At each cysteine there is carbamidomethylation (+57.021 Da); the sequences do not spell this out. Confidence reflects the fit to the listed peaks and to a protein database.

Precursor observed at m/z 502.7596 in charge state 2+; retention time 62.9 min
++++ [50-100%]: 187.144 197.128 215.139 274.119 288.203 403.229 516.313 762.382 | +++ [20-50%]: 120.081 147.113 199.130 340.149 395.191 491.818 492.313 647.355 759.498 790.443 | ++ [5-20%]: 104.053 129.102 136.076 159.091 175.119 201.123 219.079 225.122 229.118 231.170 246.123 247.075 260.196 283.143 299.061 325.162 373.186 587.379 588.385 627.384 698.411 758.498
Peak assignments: y1 (175.12) | y2 (288.20) | y3 (403.23) | y4 (516.31) | y5 (647.36) | y6 (762.38) | y6-NH3++ (373.19) | b2-H2O (225.12) | b3-H2O (340.15) | a2 (215.14) | internal ID-CO (201.12) | internal DM-CO (219.08) | internal ID (229.12) | internal DM (247.08) | imm. M (104.05)
Putative IDs: {"EIDMLDIR": "50%", "ELDMLDIR": "50%"}

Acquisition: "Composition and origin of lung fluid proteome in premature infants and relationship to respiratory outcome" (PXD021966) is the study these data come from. The sample was prepared from Homo sapiens. The sample: material: tracheal aspirate; clinical group: intubated premature infant with lung injury. Digested with trypsin. These are HCD spectra acquired on Q Exactive.